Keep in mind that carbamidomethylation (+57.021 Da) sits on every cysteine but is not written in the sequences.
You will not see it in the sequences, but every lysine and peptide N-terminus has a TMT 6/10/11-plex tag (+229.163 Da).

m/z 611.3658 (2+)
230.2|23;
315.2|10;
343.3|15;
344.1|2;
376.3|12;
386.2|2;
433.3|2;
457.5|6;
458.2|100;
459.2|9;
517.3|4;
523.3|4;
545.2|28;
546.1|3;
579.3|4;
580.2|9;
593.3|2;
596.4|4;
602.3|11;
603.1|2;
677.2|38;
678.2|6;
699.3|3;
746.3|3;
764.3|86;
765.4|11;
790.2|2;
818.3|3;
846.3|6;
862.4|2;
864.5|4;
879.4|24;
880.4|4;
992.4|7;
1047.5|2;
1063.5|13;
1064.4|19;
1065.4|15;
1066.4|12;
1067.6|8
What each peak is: b2 458.2 | y5 764.3 | y4 677.2 | b3 545.2 | y6 879.4 | b1 343.3 | y1 376.3 | y5 iso1 765.4 | prec-H2O^2 602.3 | a1 315.2 | b2 iso1 459.2 | y3 580.2 | b6 846.3 | y4 iso1 678.2 | y2 523.3 | a3 517.3 | y6 iso1 880.4 | y5-H2O 746.3 | b5 699.3 | a6 818.3 | b3 iso1 546.1 | y6-NH3 862.4
Hits:
1. IDSPGFK - 0.99
Mods: only the fixed ones | Calculated monoisotopic mass: 1220.7171 Da | Precursor error: -0.0 ppm | Matched intensity: 75% | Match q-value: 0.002 | Species: Homo sapiens | Residues the ladder does not order: none

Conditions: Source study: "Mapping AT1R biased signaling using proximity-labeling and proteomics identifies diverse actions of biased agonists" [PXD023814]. The sample under study is from Homo sapiens. Experimental condition: material: cells (streptavidin-enriched proximity-labeled proteins); genotype: doxycycline-inducible AT1R-APEX overexpression; extract: biotin-streptavidin enrichment; method: TMT multiplexed labeling, Orbitrap. Digested with trypsin. Fragmentation by CID. Low-resolution MS/MS; allow 0.5 m/z on fragment masses.